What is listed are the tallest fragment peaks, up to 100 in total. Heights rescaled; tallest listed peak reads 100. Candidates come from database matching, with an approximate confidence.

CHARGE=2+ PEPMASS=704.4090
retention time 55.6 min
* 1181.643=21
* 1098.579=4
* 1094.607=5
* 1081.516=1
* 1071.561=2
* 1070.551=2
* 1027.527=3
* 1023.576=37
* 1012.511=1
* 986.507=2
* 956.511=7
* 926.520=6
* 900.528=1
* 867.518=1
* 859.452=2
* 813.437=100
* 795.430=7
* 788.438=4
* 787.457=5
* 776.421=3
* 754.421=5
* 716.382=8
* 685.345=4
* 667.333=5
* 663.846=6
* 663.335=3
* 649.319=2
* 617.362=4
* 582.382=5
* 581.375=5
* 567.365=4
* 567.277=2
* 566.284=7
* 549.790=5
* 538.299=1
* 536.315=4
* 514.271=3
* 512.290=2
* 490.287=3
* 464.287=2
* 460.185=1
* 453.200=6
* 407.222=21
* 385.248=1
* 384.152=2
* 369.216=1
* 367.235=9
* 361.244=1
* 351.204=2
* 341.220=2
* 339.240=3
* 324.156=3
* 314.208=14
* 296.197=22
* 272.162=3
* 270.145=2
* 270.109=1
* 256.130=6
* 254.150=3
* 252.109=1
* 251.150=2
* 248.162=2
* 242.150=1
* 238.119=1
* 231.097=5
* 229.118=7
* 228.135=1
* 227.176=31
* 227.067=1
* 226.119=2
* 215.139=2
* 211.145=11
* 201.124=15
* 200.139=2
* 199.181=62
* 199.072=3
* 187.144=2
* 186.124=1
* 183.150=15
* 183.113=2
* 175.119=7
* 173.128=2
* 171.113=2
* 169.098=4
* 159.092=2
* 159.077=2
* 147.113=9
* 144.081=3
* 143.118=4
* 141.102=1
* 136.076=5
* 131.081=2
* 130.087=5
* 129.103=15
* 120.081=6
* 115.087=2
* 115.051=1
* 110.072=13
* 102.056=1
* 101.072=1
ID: IISAPLPPEELTK (99%)
Calculated monoisotopic mass: 1406.8021 Da; Error: +1.0 ppm; Share of listed intensity explained: 73%; Cleavages seen: 10 of 12; Source protein: Phosphorylase b kinase regulatory subunit alpha, liver isoform (PHKA2, P46019); Protein's organism: Homo sapiens
What each peak is:
m/z 102.06: immonium E
m/z 129.10: y1-H2O
m/z 130.09: y1-NH3
m/z 131.08: int SA-CO
m/z 141.10: int AP-CO
m/z 147.11: y1
m/z 159.08: int SA
m/z 169.10: int AP
m/z 173.13: int IS-CO
m/z 183.11: int IS-H2O
m/z 183.15: int PL-CO
m/z 187.14: int LT-CO
m/z 199.18: a2
m/z 201.12: int IS
m/z 211.15: int PL
m/z 215.14: int LT
m/z 227.18: b2
m/z 238.12: int SAP-H2O
m/z 248.16: y2
m/z 254.15: int ISA-H2O
m/z 256.13: int SAP
m/z 272.16: int ISA
m/z 296.20: b3-H2O
m/z 314.21: b3
m/z 324.16: int PPE
m/z 361.24: y3
m/z 367.24: b4-H2O
m/z 369.22: int ISAP
m/z 385.25: b4
m/z 407.22: y7^2+
m/z 453.20: int PPEE
m/z 464.29: b5-H2O
m/z 490.29: y4
m/z 512.29: y9^2+
m/z 566.28: int PPEEL
m/z 663.34: int PLPPEE
m/z 667.33: int PPEELT
m/z 716.38: y6
m/z 795.43: y7-H2O
m/z 813.44: y7
m/z 900.53: b9-H2O
m/z 926.52: y8
m/z 1023.58: y9
m/z 1094.61: y10
m/z 1181.64: y11

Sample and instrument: Sample origin: Homo sapiens. The sample: material: liver tissue; method: LC-MS/MS, Q Exactive HF. The digestion used trypsin. The data were collected using HCD fragmentation.